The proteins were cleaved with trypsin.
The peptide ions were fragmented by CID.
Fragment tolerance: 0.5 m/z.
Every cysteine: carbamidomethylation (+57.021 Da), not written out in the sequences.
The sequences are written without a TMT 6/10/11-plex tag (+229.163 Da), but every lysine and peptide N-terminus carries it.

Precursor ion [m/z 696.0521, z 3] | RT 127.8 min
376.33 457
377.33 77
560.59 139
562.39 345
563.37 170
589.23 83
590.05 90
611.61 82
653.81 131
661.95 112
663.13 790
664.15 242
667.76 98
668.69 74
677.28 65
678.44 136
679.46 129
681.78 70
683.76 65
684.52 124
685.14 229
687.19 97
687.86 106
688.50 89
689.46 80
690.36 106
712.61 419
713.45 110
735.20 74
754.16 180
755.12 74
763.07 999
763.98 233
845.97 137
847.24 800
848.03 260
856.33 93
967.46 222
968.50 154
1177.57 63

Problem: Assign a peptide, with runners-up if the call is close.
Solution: FTNDPYPLFVTWK - 0.99

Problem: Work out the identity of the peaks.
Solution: y1 376.33, y7^2 560.59, y2 562.39, y2 M+1 563.37, b8^2 589.23, b9-H2O^2 653.81, b9^2 663.13, b10^2 712.61, b11-H2O^2 754.16, b11^2 763.07, b12-H2O^2 847.24, b12^2 856.33, b6 967.46, b6 M+1 968.50, b8 1177.57

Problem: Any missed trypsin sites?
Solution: None present.